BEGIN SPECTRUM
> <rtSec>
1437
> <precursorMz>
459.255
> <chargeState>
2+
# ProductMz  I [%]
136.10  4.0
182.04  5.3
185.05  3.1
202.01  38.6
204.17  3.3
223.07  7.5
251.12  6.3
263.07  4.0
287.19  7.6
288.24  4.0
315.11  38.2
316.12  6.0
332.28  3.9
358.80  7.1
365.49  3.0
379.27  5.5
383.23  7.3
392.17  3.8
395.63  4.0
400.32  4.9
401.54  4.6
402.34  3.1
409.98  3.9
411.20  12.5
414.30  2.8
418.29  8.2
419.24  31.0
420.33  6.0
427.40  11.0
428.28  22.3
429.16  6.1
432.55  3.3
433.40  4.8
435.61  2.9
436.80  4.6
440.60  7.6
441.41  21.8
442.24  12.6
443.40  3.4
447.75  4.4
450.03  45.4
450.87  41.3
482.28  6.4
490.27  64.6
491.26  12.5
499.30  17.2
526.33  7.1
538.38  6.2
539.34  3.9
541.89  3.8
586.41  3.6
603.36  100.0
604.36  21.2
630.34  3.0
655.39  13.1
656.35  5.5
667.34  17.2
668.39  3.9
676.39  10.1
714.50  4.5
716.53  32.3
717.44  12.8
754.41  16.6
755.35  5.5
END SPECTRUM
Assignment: SNLLASQGK
Probability: 0.50
Alternative assignments: SNILASQGK (0.50)
Neutral mass: 916.495 Da
Fragment matches for the first candidate:
- b2-NH3, 185.05
- b2, 202.01
- y2, 204.17
- a3, 287.19
- b3, 315.11
- y3, 332.28
- b4-NH3, 411.20
- y4, 419.24
- y4 iso1, 420.33
- b4, 428.28
- b4 iso1, 429.16
- precursor-H2O²⁺, 450.03
- b5-NH3, 482.28
- y5, 490.27
- y5 iso1, 491.26
- b5, 499.30
- y6, 603.36
- y6 iso1, 604.36
- b7, 714.50
- y7, 716.53
- y7 iso1, 717.44
- b8-NH3, 754.41
- b8-NH3 iso1, 755.35

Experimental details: Species sampled: Clostridioides difficile 050-P50-2011. Cells lysed by sonication in urea/thiourea/CHAPS buffer, acetone precipitation, SDS-PAGE with lanes cut into 10 slices, in-gel trypsin digestion; nanoLC (self-packed C18, 80 min acetic acid/acetonitrile gradient) on an Orbitrap Elite. The sample: material: cells (cytoplasmic proteome); genotype: wild type; treatment: high iron; dose: 15 µM iron; time: exponential growth phase; medium: Clostridium difficile minimal medium (CDMM). The enzyme used for digestion was trypsin. Fragment spectra were generated by CID and measured on LTQ Orbitrap Elite. The fragment scans are low resolution (about ±0.5 m/z).